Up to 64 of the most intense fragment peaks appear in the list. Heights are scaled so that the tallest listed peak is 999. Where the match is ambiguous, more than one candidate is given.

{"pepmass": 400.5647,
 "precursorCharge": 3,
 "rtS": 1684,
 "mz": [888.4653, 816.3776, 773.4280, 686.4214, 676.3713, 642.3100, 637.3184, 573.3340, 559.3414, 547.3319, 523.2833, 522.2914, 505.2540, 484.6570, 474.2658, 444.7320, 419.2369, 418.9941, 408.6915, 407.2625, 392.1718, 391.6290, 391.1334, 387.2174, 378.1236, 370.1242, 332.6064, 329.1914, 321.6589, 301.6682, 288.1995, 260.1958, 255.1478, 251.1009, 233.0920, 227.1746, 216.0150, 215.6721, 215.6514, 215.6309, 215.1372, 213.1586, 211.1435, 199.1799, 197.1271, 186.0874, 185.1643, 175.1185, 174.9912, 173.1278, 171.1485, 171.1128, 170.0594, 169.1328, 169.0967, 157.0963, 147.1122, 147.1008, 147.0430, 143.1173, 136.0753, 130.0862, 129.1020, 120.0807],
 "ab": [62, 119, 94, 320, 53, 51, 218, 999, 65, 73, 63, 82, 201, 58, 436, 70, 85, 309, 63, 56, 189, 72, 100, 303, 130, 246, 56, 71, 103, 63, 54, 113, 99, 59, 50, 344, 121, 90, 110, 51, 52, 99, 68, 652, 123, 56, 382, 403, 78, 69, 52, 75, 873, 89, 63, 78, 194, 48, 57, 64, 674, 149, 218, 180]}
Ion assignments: 175.1185 y1 | 419.2369 y3 | 547.3319 y4 | 676.3713 y5 | 773.4280 y6 | 387.2174 y6++ | 888.4653 y7 | 444.7320 y7++ | 213.1586 b2 | 185.1643 a2 | 120.0807 F immonium
Candidates:
1) LVVDPEKPFR - good
Modifications: none | Matched intensity: 17% | Bonds covered: 7 of 9 | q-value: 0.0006 | Protein: EH domain-containing protein 2 (Ehd2, Q8BH64) | Precursor neutral mass: 1198.672 Da | Termini: one end was not made by the enzyme

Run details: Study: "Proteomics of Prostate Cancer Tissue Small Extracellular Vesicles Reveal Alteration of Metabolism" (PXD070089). Sample from Mus musculus. Experimental condition: material: prostate tissue small extracellular vesicles; extract: ultracentrifugation with iodixanol density cushion. The proteins were cleaved with trypsin. Acquired on Q Exactive HF with HCD.